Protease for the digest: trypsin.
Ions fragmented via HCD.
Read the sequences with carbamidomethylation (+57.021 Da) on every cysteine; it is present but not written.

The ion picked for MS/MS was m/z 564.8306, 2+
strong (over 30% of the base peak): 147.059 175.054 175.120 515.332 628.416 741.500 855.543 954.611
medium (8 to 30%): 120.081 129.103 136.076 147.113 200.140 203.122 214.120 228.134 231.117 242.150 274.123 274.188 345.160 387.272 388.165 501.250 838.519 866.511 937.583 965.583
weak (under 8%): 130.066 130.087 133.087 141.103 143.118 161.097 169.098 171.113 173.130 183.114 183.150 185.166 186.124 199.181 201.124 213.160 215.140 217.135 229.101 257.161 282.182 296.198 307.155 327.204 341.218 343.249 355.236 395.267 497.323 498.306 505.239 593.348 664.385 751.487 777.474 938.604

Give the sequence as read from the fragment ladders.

In neutral form, the 2+ precursor at m/z 564.8306 has a mass of 1127.647 Da.

y ladder, starting at 19.018 for water plus a proton, read from the C-terminus:
y1 175.120: +156.102 = R
y2 274.188: +99.068 = V
y3 387.272: +113.084 = L/I
y4 515.332: +128.060 = Q
y5 628.416: +113.084 = L/I
y6 741.500: +113.084 = L/I
y7 855.543: +114.043 = N
y8 954.611: +99.068 = V
Remaining mass between the last y ion and MH+: 174.04 = unidentified residues

The b ions, taken from the N-terminus, build up from a proton (1.007):
b? 175.054: +174.047 = tentatively S + S
b? 274.123: +99.069 = V
b? 388.165: +114.042 = N
b? 501.250: +113.085 = L/I

Reading, N- to C-terminus: {174.047}VNLLQLVR (unresolved stretches are given as masses). L = Leu or Ile.

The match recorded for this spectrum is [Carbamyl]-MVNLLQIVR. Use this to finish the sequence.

174.047 = [Carbamyl]-M (calculated 174.046)
The whole peptide comes to 1127.648 Da, against 1127.647 measured.

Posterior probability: 0.99
Peak identities: 147.059 -> a(1); 175.054 -> b(1); 175.120 -> y(1); 185.166 -> internal-IV-CO; 186.124 -> internal-VN-CO; 200.140 -> internal-NL-CO; 213.160 -> internal-IV; 214.120 -> internal-VN; 228.134 -> internal-NL; 242.150 -> internal-LQ; 257.161 -> y(2)-NH3; 274.123 -> b(2); 274.188 -> y(2); 327.204 -> internal-VNL; 341.218 -> internal-NLL; 355.236 -> internal-LLQ; 387.272 -> y(3); 388.165 -> b(3); 497.323 -> y(4)-H2O; 498.306 -> y(4)-NH3; 501.250 -> b(4); 515.332 -> y(4); 628.416 -> y(5); 741.500 -> y(6); 838.519 -> y(7)-NH3; 855.543 -> y(7); 937.583 -> y(8)-NH3; 954.611 -> y(8)